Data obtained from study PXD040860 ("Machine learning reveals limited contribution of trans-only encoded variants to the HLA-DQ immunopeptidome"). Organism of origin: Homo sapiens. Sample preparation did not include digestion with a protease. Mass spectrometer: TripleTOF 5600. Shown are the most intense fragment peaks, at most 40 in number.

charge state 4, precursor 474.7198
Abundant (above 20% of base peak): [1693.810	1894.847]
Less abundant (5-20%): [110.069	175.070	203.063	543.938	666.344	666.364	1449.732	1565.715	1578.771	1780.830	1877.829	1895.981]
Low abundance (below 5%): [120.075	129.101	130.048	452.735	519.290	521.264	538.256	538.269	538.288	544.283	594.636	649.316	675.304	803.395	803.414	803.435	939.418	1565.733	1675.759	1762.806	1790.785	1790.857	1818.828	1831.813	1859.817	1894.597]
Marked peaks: 519.290 is y4; 666.364 is y5; 803.414 is y6; 452.735 is y7^2; 1449.732 is y11; 1578.771 is y12; 1693.810 is y13; 1780.830 is y14; 203.063 is b2; 129.101 is y1-H2O; 1762.806 is y14-H2O; 175.070 is a2; 110.069 is imm(H)
Best match: DSDEERM[+15.9949]ITHFERSK (very high, 99%)
Modified residues: oxidation on M7 | Error: +1.1 ppm | Backbone bonds with an ion: 8 of 14 | Organism: Homo sapiens